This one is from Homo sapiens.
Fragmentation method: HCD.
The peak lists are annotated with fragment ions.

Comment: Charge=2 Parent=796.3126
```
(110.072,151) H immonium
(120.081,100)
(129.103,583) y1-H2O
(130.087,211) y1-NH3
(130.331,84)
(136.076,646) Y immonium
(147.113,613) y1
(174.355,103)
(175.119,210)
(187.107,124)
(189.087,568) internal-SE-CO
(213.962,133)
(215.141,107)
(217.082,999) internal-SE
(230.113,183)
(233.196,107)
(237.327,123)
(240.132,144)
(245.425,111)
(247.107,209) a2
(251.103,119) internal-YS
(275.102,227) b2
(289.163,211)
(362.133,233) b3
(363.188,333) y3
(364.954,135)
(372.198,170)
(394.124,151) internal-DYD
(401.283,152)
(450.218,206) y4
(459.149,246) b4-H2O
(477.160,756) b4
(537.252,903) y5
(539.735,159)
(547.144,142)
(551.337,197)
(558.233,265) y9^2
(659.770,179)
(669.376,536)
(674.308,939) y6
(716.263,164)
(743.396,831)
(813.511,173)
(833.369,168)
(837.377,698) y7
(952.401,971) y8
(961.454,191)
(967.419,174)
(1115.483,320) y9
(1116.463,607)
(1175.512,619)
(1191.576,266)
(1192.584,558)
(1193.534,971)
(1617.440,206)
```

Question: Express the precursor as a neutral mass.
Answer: 1590.611 Da; that is (m/z − 1.00728) times 2.

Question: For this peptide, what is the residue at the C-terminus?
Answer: Lysine (K).

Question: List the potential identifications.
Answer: [Gln->pyro-Glu]-QYSDYDYHSSSEK
Posterior probability: 0.99
Runners-up: -